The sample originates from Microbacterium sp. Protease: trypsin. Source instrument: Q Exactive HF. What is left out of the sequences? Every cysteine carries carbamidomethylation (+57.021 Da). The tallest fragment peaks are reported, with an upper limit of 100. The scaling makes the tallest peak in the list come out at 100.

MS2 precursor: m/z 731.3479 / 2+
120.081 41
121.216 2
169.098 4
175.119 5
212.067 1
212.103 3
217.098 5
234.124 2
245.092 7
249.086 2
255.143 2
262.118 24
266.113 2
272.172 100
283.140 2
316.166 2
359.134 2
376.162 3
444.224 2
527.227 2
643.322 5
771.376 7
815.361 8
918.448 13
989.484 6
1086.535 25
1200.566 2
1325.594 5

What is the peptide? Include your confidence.
1. FNNPAFQQQDPR | 99%

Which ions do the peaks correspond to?
120.081: Imm-F | 169.098: internal PA | 175.119: y(1) | 212.103: internal NP | 234.124: a(2) | 245.092: b(2)-NH3 | 255.143: y(2)-NH3 | 262.118: b(2) | 272.172: y(2) | 283.140: internal NPA | 316.166: internal PAF | 359.134: b(3)-NH3 | 376.162: b(3) | 444.224: internal PAFQ | 527.227: b(5)-NH3 | 643.322: y(5) | 771.376: y(6) | 918.448: y(7) | 989.484: y(8) | 1086.535: y(9) | 1200.566: y(10)

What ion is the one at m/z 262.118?
The annotation at m/z 262.118 is b(2), which stands for the first 2 residues (FN), charge 1+.